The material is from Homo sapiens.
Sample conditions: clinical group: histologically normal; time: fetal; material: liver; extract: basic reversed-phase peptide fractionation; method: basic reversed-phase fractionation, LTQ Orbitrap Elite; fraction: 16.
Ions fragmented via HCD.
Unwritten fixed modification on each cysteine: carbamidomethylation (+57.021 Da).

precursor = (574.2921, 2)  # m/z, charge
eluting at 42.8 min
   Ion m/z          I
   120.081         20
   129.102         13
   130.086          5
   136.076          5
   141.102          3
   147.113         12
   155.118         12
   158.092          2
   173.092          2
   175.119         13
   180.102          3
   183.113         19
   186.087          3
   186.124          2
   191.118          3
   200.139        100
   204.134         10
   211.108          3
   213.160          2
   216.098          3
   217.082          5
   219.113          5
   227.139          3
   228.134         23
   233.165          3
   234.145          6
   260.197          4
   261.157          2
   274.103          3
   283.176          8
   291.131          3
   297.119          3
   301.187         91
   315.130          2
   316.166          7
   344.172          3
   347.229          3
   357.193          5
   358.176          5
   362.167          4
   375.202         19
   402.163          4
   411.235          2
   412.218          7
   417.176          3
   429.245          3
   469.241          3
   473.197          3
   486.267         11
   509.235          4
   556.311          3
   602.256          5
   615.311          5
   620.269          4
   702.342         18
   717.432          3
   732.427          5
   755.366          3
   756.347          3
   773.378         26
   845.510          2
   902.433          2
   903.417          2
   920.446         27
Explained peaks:
y1	147.11
y2	204.13
y3	301.19
y4	429.25
y5	486.27
y6	615.31
y7	702.34
y8	773.38
y9	920.45
b2	228.13
b3	375.20
y1-18	129.10
y1-17	130.09
y2-18	186.12
y3-18	283.18
y4-18	411.24
y4-17	412.22
y5-17	469.24
y8-18	755.37
y8-17	756.35
y9-18	902.43
y9-17	903.42
b2-17	211.11
b3-18	357.19
b3-17	358.18
a2	200.14
int(GQ-28)	158.09
int(GQ)	186.09
int(FA-28)	191.12
int(SE)	217.08
int(FA)	219.11
int(LF-28)	233.17
int(LF)	261.16
int(SEG)	274.10
int(EGQ-18)	297.12
int(EGQ)	315.13
int(SEGQ)	402.16
imm. F	120.08
Peptide candidates:
1) NLFASEGQPGK 99%
PTMs: none
Elemental formula: C50H78N14O17
Precursor error: +2.4 ppm
Explained intensity: 79%
Observed mass: 1146.570 Da